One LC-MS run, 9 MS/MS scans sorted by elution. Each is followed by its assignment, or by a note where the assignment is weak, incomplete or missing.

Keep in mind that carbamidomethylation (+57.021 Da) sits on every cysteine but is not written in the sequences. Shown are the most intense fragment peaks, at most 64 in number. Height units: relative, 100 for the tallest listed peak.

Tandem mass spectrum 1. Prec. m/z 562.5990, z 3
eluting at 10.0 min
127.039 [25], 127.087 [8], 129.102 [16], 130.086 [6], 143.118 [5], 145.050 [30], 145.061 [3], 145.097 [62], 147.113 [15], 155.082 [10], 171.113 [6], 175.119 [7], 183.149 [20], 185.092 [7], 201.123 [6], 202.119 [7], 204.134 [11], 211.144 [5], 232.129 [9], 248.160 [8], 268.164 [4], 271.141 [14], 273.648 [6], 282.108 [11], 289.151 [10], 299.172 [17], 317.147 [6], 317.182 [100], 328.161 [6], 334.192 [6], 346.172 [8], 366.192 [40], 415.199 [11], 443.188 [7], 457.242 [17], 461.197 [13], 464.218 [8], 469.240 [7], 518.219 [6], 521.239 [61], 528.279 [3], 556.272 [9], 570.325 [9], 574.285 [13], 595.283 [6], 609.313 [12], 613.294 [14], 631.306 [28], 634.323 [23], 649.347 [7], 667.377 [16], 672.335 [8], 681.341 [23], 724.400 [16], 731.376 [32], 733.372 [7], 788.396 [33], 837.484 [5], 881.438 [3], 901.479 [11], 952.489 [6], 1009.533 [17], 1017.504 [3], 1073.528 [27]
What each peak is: no assignments
Top candidate: no peptide assigned

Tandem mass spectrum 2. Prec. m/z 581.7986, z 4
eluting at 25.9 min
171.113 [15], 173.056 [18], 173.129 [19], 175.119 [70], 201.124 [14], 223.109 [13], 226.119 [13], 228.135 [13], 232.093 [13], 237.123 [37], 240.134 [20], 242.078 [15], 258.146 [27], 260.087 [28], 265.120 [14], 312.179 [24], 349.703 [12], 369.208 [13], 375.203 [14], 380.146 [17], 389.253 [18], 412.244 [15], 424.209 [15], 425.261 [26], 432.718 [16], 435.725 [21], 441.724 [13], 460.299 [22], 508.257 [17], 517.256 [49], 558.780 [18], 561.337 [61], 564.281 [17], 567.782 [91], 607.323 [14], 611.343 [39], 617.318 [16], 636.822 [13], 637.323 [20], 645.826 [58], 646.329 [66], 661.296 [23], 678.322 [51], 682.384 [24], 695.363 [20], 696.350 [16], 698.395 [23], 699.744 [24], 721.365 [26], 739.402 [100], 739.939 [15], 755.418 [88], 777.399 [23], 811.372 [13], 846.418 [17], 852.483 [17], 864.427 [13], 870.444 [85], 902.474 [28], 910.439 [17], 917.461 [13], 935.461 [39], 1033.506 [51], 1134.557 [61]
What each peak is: no assignments
Top candidate: none found

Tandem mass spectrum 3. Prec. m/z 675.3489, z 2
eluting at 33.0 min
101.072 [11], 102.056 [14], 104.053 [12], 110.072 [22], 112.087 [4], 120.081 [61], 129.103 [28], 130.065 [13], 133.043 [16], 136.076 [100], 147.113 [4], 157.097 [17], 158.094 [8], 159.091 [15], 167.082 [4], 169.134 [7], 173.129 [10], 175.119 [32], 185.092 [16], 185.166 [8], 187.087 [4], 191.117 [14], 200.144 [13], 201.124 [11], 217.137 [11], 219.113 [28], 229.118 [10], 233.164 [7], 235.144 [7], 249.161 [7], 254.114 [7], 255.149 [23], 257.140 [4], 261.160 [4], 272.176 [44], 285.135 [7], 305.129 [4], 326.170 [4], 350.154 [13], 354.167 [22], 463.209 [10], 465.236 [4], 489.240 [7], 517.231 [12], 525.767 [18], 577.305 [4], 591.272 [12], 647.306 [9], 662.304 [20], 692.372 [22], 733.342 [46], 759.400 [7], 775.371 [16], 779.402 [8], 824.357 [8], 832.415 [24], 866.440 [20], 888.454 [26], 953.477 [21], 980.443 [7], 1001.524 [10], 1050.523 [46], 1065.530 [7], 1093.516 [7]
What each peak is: no assignments
Top candidate: no confident match

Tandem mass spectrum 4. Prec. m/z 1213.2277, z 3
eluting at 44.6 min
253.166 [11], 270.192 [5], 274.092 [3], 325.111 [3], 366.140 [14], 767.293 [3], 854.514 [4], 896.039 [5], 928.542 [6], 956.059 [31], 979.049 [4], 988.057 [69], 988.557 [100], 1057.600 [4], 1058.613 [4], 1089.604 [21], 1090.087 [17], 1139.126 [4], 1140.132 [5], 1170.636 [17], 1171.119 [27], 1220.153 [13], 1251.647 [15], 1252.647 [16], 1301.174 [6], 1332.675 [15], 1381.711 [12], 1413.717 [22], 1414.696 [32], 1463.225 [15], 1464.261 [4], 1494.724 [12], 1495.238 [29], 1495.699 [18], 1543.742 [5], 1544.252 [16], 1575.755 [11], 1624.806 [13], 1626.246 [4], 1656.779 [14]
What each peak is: no assignments
Top candidate: unknown

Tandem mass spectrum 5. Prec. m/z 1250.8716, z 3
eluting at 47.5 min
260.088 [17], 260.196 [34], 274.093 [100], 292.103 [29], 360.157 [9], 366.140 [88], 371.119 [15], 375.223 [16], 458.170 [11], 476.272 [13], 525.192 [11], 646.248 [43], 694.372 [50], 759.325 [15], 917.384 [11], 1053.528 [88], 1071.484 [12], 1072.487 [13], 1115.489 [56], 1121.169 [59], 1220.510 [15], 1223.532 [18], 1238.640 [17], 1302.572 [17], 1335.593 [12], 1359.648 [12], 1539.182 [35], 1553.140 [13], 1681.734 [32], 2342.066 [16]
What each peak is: no assignments
Top candidate: unassigned

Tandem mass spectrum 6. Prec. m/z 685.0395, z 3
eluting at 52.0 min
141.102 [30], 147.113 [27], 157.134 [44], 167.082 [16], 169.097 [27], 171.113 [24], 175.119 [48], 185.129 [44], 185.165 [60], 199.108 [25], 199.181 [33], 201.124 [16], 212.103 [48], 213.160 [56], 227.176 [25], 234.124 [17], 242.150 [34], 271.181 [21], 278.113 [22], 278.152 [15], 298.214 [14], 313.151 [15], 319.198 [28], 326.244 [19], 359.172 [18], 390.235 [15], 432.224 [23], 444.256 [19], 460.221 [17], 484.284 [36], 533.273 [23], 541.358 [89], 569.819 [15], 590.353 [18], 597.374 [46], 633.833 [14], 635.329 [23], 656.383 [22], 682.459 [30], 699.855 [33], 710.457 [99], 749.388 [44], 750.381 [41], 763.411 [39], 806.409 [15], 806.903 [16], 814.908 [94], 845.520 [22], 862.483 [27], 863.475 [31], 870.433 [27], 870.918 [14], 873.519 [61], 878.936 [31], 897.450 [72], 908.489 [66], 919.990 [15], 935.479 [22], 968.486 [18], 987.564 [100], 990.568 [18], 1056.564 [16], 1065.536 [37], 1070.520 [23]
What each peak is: no assignments
Top candidate: no reliable match

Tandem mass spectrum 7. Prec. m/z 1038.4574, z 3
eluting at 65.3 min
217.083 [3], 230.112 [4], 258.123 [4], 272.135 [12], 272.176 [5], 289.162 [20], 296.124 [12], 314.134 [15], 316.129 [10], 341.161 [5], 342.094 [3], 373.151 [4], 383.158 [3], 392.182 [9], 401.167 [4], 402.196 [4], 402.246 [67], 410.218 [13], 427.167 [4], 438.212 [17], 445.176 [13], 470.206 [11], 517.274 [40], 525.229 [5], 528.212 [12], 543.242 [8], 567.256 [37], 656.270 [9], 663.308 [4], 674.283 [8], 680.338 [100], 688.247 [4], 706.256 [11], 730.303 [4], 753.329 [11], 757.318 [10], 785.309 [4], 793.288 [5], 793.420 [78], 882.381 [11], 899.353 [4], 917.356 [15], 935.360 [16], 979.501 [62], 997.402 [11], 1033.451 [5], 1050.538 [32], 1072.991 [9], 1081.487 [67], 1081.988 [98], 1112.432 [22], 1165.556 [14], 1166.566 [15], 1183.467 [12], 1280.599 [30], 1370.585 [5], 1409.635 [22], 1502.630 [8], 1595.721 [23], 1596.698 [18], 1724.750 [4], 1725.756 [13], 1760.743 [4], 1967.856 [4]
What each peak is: no assignments
Top candidate: unassigned

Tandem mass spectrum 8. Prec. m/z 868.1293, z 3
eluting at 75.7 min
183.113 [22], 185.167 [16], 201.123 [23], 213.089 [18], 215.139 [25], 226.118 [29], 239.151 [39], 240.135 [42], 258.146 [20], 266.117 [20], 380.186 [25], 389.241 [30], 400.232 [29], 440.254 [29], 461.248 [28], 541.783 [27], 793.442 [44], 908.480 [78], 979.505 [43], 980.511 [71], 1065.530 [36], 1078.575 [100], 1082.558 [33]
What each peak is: no assignments
Top candidate: unassigned

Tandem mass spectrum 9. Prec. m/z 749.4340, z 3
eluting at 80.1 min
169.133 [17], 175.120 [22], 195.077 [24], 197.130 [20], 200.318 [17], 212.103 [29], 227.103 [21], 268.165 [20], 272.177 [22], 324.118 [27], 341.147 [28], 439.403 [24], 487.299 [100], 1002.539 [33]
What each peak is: internal-PV-CO (169.133) | b2-NH3 (195.077) | internal-PV (197.130) | b2 (212.103) | internal-PE (227.103) | internal-APV (268.165) | b3-NH3 (324.118) | b3 (341.147) | y4 (487.299) | y9 (1002.539)
Top candidate: NPEILAIAPVLLDALTDPSRK, about even

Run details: The origin of the sample is Mus musculus. Sample details: strain: GAN-KP gastric cancer cells; material: extracellular vesicles from conditioned medium. The protease used was trypsin. The instrument used was Q Exactive.